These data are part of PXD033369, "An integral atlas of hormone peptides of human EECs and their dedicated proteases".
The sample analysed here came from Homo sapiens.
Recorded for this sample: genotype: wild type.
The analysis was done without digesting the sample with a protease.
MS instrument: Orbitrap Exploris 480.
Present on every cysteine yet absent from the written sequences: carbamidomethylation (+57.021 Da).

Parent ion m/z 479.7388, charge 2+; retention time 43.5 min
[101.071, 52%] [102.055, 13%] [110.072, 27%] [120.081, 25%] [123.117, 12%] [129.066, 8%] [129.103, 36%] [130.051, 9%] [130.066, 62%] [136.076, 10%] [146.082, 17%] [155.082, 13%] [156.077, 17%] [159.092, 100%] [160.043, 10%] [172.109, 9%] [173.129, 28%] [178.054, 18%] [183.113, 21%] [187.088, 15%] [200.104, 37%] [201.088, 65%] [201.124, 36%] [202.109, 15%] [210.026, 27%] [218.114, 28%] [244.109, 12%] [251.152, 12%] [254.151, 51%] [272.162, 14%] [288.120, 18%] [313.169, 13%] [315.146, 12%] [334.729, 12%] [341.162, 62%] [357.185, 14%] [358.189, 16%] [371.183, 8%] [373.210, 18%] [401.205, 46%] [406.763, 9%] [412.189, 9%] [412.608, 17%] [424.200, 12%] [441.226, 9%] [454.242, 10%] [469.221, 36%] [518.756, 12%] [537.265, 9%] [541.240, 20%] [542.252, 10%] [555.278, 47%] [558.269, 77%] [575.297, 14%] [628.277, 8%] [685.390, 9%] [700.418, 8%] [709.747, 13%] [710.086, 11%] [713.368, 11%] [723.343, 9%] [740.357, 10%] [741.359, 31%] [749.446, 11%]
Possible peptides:
1. LSAEPGWQA (prob. 98%)
Calculated monoisotopic mass: 957.4556 Da | Mass error: +7.8 ppm | Share of listed intensity explained: 60% | Source protein: Chromogranin-A (CHGA, P10645) | Location: 217-225 | Organism: Homo sapiens | Neutral mass: 957.463 Da
Fragment assignments:
ion	m/z
imm Q	101.071
imm E	102.055
internal PG	155.082
imm W	159.092
a2	173.129
b2-H2O	183.113
y2-H2O	200.104
y2-NH3	201.088
b2	201.124
y2	218.114
internal GW	244.109
b3-H2O	254.151
b3	272.162
internal SAE	288.120
internal WQ	315.146
internal PGW	341.162
a4	373.210
b4	401.205
internal PGWQ	469.221
b6-H2O	537.265
y5-NH3	541.240
b6	555.278
y5	558.269
a7	713.368
b7-H2O	723.343
b7	741.359